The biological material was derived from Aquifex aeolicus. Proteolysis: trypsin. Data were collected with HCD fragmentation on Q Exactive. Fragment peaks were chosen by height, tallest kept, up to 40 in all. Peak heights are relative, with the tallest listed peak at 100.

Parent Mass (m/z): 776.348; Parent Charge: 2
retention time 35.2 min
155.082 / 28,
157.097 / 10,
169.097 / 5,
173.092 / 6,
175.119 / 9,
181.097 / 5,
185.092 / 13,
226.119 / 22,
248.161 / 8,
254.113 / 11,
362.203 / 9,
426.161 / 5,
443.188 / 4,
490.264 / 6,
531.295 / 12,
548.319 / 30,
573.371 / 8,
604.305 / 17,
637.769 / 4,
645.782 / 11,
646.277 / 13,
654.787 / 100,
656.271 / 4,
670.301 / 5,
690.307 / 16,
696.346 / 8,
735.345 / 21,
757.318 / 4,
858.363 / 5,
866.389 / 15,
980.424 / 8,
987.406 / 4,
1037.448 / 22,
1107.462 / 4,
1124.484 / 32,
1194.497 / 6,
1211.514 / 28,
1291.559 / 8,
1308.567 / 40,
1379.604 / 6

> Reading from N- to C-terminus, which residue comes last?
Lysine, i.e. K.

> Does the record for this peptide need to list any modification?
Nope.

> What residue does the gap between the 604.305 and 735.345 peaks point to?
Taking the difference yields 131.040, in agreement with methionine (M), residue mass 131.040.

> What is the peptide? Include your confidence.
ATAPSSGNMMNQNTK (confidence 99%)

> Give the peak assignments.
155.082: b2-H2O
157.097: int PS-CO
169.097: int AP
173.092: b2
185.092: int PS
226.119: b3-H2O
248.161: y2
362.203: y3
443.188: int PSSGN
490.264: y4
604.305: y5
645.782: y12-H2O++
646.277: y12-NH3++
654.787: y12++
690.307: y13++
735.345: y6
866.389: y7
980.424: y8
1037.448: y9
1107.462: y10-NH3
1124.484: y10
1194.497: y11-NH3
1211.514: y11
1308.567: y12
1379.604: y13

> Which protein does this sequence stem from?
Outer membrane protein c (oprC, O66812), residues 507 to 521.

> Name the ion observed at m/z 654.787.
For m/z 654.787, the assignment is y12++: the last 12 residues (PSSGNMMNQNTK), charge 2+.

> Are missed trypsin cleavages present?
No.

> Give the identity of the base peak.
At m/z 654.787: y12++, corresponding to the last 12 residues (PSSGNMMNQNTK), charge 2+.